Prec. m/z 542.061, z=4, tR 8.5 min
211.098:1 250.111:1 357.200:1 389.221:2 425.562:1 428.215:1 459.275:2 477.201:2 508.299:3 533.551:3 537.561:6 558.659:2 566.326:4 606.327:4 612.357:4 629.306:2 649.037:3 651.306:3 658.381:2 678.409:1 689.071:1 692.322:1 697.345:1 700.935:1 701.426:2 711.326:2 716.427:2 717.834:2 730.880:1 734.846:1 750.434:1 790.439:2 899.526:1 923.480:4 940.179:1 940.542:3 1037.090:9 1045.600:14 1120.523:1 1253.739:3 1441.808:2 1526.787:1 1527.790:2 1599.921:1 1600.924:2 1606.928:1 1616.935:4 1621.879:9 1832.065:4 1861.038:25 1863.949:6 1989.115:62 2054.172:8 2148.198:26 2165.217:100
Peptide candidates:
1) QKQRGIKTTIVCPFFIKTG: 0.85
PTMs: none | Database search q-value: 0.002 | Protein: Short chain dehydrogenase/reductase family 16C, member 5 (Sdr16c5, D3ZS85) | Protein's organism: Rattus norvegicus | Measured neutral mass: 2164.215 Da | Order not fixed by the main ion series: Q1-T8, T9-V11, C12-F14, F15-I16
Identified fragments: 537.561 -> precursor-H2O++++ | 940.542 -> b8 | 1037.090 -> b18-NH3++ | 1045.600 -> b18++ | 1253.739 -> b11 | 1600.924 -> b14 | 1606.928 -> y15-H2O | 1861.038 -> b16 | 1989.115 -> b17 | 2165.217 -> precursor

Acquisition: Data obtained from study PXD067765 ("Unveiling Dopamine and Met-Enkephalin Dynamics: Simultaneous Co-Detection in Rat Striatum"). Species: Rattus norvegicus. There was no protease digestion in this experiment. Spectra from timsTOF Pro 2.